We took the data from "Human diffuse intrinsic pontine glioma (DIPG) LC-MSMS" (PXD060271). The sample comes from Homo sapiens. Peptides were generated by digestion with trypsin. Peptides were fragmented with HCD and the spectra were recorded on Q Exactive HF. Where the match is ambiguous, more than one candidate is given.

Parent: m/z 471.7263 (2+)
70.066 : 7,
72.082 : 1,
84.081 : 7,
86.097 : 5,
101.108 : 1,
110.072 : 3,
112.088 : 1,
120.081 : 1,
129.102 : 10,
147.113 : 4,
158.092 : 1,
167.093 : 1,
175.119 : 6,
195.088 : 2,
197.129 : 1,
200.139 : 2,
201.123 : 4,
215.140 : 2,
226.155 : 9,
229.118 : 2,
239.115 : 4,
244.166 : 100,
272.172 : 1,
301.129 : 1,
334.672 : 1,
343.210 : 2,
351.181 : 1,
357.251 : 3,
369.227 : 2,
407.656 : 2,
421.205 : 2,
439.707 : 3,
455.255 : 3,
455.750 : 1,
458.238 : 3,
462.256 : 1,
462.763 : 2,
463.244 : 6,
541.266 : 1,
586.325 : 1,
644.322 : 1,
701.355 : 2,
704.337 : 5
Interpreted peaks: 70.066 is immonium P, 110.072 is immonium H, 112.088 is immonium R-NH3, 158.092 is y1-NH3, 175.119 is y1, 239.115 is b2, 272.172 is y2, 369.227 is y3, 421.205 is y6²⁺, 541.266 is y4, 704.337 is y5
Sequence: THYD(+57.02)PPR, probability 0.40